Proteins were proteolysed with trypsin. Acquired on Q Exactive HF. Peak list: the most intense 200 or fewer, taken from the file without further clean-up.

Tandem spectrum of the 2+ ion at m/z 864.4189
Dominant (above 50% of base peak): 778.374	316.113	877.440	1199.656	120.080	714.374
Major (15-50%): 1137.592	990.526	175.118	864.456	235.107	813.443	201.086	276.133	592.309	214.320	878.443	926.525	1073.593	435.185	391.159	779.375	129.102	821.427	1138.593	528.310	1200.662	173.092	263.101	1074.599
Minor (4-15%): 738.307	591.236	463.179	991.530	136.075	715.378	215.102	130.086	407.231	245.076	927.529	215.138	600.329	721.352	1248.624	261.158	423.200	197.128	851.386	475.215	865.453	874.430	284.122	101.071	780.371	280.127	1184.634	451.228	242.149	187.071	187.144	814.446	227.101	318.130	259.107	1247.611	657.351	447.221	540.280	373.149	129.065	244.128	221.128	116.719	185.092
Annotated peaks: 101.071 immonium Q, 120.080 immonium F, 129.102 y(1)-H2O, 130.086 y(1)-NH3, 173.092 a(2), 187.071 int GE, 201.086 b(2), 235.107 int DF-CO, 245.076 int ED, 261.158 int FL, 263.101 int DF, 276.133 int FQ, 316.113 b(3), 391.159 int DFQ, 407.231 y(3), 423.200 int FQF, 435.185 a(4), 463.179 b(4), 528.310 y(5)-CH4SO, 591.236 b(5), 592.309 y(5), 657.351 y(6)-CH4SO, 714.374 y(7)-CH4SO, 715.378 y(7)-CH4SO 13C, 721.352 y(6), 738.307 b(6), 778.374 y(7), 779.375 y(7) 13C, 813.443 y(8)-CH4SO, 814.446 y(8)-CH4SO 13C, 851.386 b(7), 877.440 y(8), 878.443 y(8) 13C, 926.525 y(9)-CH4SO, 927.529 y(9)-CH4SO 13C, 990.526 y(9), 991.530 y(9) 13C, 1073.593 y(10)-CH4SO, 1074.599 y(10)-CH4SO 13C, 1137.592 y(10), 1138.593 y(10) 13C, 1248.624 y(11)-NH3
Call: AEDFQFLVGEGQM[Oxidation]LK
Probability: 99%
Chemical formula: C77H118N18O25S | Precursor mass error: -0.2 ppm | Order not shown by the fragments: A1-E2, G11-Q12, M13-K15